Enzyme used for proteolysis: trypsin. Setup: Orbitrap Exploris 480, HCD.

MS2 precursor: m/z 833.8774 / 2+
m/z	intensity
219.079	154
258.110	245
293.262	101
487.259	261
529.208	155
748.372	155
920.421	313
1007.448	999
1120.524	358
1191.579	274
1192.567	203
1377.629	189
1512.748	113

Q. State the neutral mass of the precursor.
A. Subtract 1.00728 from the m/z and multiply the result by 2: 1665.740 Da.

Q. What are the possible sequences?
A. SMAGEAISGDNFPGGTR (confident, 99%)

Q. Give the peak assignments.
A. 219.079 b(2), 487.259 y(5), 529.208 b(6)-H2O, 748.372 y(7), 920.421 y(9), 1007.448 y(10), 1120.524 y(11), 1191.579 y(12), 1377.629 y(14)

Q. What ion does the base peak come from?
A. The peak at m/z 1007.448 belongs to y(10), i.e. the last 10 residues (SGDNFPGGTR), charge 1+.

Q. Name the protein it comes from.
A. NADP-dependent glyceraldehyde-3-phosphate dehydrogenase (CPZ25_001000, A0A4P9C3U5), residues 132 to 148.

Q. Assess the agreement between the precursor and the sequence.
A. m/z (calc) = 833.8781; error = -0.9 ppm.